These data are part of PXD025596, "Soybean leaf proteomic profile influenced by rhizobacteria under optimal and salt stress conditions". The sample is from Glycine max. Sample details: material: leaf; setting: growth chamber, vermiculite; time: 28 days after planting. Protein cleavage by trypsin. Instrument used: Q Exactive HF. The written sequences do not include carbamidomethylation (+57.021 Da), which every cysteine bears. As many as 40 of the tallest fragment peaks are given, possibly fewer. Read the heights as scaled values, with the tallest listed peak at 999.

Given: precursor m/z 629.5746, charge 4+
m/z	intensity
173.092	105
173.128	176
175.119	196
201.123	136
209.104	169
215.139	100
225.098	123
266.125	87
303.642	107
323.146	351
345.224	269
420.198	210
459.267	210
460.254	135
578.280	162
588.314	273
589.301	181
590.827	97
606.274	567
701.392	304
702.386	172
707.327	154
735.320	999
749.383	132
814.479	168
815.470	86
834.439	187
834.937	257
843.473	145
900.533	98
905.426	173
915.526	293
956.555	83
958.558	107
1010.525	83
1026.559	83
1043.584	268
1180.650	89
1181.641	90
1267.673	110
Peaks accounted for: 175.119 = y1 +R | 345.224 = y3 +GL | 459.267 = y4 +N | 588.314 = y5 +E | 701.392 = y6 +I | 814.479 = y7 +L | 915.526 = y8 +T | 1043.584 = y9 +Q | 1180.650 = y10 +H | 590.827 = y10^2+ | 1267.673 = y11 +S | 749.383 = y13^2+ +TE | 834.439 = y15^2+ +GL | 209.104 = b2 +HA | 266.125 = b3 +G | 323.146 = b4 +G | 420.198 = b5 +P | 606.274 = b6 +W | 303.642 = b6^2+ | 735.320 = b7 +E | 905.426 = b9 +LG | 1026.559 = y9-17 | 578.280 = a6 | 707.327 = a7 | 215.139 = int. LT | 225.098 = int. SH | 834.937 = y15^2+ isotope
Peptide: HAGGPWELGLTESHQTLIENGLR
Reliability: very high
Modifications: none | Calculated monoisotopic mass: 2514.2615 Da | Error: +3.1 ppm | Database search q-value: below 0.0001 | Measured neutral mass: 2514.269 Da | Order not fixed by the main ion series: H1-A2, T11-E12, G21-L22